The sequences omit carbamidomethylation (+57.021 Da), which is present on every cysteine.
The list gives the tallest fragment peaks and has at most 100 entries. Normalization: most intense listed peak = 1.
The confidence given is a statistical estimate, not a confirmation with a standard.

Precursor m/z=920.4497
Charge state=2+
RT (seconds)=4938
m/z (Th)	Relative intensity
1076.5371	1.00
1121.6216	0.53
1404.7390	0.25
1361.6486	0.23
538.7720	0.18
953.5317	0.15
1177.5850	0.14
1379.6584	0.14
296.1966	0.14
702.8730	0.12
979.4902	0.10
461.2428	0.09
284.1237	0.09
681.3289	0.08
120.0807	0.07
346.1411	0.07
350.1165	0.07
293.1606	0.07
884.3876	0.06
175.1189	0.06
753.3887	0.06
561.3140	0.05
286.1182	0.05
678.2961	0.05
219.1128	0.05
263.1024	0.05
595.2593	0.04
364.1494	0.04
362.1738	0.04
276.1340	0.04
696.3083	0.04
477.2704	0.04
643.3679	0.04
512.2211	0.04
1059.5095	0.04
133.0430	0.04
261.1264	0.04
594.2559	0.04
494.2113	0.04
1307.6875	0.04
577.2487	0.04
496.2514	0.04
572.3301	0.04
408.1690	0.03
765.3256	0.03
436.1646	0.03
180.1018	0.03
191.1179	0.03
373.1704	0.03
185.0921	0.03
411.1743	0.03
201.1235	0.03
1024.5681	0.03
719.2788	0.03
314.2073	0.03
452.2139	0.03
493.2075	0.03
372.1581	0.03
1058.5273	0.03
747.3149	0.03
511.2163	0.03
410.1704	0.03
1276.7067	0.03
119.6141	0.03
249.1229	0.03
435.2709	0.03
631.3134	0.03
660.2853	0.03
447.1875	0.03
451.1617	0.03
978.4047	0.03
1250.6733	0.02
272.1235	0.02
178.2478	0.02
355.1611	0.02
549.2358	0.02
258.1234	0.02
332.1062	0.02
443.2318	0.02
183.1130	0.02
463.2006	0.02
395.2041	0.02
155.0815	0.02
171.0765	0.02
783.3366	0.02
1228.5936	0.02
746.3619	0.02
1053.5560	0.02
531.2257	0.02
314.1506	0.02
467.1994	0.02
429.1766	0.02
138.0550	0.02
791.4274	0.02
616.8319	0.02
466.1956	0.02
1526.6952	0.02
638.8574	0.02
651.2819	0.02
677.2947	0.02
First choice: AFGCPGEPAPNVAHFIR (confidence 99%)
Modified residues: only the fixed ones | Formula: C83H122N24O22S | Share of listed intensity explained: 32% | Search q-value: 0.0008 | Measured neutral mass: 1838.885 Da | Residues the ladder does not order: A1-F2, P10-V12, F15-I16
Fragment matches: 120.0807 = F immonium | 133.0430 = C(cam) immonium | 175.1189 = y1 | 191.1179 = a2 | 219.1128 = b2 | 258.1234 = b3-H2O | 276.1340 = b3 | 284.1237 = int(PGE) | 355.1611 = int(GEPA) | 408.1690 = a4 | 435.2709 = y3 | 436.1646 = b4 | 452.2139 = int(PGEPA) | 477.2704 = y8++ | 561.3140 = y10++ | 572.3301 = y4 | 616.8319 = y11-H2O++ | 643.3679 = y5 | 702.8730 = y13++ | 719.2788 = b7 | 953.5317 = y8 | 1024.5681 = y9 | 1121.6216 = y10 | 1250.6733 = y11 | 1307.6875 = y12 | 1404.7390 = y13

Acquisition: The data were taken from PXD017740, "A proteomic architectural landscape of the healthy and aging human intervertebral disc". Species of origin: Homo sapiens. Pulverised disc tissue extracted with 4M GuHCl, ethanol precipitated, reduced/alkylated, trypsin/LysC digested, high-pH reversed-phase fractionated into 4 fractions; nanoLC C18 50 cm, Orbitrap Fusion Lumos, positive DDA, HCD, label-free MaxQuant LFQ. Conditions of this sample: material: intervertebral disc; extract: 4M guanidine hydrochloride extract, tryptic peptides; fraction: high pH reversed-phase fraction 2. Cleaved with trypsin. MS instrument: Orbitrap Fusion Lumos | fragmentation: HCD.